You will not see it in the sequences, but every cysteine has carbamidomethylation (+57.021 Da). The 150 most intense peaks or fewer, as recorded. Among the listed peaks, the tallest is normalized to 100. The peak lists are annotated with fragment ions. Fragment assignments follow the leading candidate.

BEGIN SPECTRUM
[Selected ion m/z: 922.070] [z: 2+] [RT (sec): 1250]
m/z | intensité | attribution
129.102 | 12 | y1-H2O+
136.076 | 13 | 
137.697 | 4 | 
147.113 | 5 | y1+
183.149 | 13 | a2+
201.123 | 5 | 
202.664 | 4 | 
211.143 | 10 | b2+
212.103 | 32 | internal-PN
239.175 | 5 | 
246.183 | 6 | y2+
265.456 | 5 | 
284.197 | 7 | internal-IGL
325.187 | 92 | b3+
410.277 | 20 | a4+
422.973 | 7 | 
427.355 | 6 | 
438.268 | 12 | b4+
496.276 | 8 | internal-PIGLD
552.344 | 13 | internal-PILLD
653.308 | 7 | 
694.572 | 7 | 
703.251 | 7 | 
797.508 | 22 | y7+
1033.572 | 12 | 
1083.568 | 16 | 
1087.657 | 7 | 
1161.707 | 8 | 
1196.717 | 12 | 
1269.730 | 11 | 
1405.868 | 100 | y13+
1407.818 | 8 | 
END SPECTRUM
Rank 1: IPNLPIGLDIPILLDVK, probability 90%
PTMs: none
Monoisotopic mass: 1842.1230 Da
Share of listed intensity explained: 71%
Backbone bonds with an ion: 6 of 16
Protein match: Flagellar hook-associated protein 3 (flgL, A0AAD1G4H8)
Location: 417-433
Observed mass: 1842.125 Da
Order taken from the database: I1-P2, P5-I10, P11-D15

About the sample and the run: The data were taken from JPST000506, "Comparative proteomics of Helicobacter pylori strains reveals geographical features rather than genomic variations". Experimental condition: organism: Helicobacter pylori. The sample was digested using trypsin.